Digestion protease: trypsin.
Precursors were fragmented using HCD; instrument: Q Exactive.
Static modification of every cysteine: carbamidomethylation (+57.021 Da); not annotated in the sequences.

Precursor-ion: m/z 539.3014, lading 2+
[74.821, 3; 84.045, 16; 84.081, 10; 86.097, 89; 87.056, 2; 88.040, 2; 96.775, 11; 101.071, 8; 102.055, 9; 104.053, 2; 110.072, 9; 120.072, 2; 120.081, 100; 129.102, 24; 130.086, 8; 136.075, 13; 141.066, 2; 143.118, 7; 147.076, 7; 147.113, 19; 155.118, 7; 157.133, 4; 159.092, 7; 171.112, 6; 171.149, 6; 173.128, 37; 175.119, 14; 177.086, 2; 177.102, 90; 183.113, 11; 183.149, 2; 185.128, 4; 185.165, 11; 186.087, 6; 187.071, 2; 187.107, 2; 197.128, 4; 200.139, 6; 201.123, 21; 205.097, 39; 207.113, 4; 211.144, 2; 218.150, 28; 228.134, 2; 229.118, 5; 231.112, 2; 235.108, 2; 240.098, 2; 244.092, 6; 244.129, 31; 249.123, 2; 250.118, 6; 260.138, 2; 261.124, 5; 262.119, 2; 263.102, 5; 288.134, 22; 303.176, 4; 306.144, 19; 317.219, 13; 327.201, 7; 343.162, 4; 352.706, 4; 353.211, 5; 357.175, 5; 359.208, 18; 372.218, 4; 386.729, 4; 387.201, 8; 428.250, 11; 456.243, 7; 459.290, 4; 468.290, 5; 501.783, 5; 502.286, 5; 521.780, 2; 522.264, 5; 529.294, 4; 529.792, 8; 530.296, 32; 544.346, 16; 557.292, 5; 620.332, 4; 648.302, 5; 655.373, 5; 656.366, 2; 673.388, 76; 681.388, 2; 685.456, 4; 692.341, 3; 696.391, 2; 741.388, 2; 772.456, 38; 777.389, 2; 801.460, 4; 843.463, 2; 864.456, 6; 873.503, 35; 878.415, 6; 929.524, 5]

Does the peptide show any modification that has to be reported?
No, there is none to report.

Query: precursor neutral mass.
First m/z − 1.00728, then × 2: 1076.588 Da.

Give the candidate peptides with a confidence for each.
* GFTVENLVAK (0.99)

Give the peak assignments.
84.045 imm(E-H2O) | 84.081 imm(K-NH3) | 86.097 imm(L/I) | 87.056 imm(N) | 102.055 imm(E) | 120.081 imm(F) | 129.102 y1-H2O | 130.086 y1-NH3 | 143.118 int. VA-CO | 147.113 y1 | 171.112 int. VA | 177.102 a2 | 200.139 y2-H2O | 201.123 y2-NH3 | 205.097 b2 | 218.150 y2 | 228.134 int. NL | 229.118 int. VE | 231.112 int. FT-H2O | 244.092 int. EN | 249.123 int. FT | 288.134 b3-H2O | 306.144 b3 | 317.219 y3 | 327.201 int. NLV | 343.162 int. VEN | 357.175 int. ENL | 386.729 y7(2+) | 387.201 b4-H2O | 428.250 y8-H2O(2+) | 456.243 int. VENL | 501.783 y9-H2O(2+) | 502.286 y9-H2O(2+)+i | 530.296 parent-H2O(2+) | 544.346 y5 | 648.302 b6 | 655.373 y6-H2O | 656.366 y6-NH3 | 673.388 y6 | 772.456 y7 | 873.503 y8

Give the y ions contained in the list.
y1, y2, y3, y5, y6, y7 and y8.

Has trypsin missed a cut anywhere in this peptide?
No, none.

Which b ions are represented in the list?
b2, b3 and b6.

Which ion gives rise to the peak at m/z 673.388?
The peak at m/z 673.388 is the ion y6, which here means the last 6 residues (ENLVAK), charge 1+.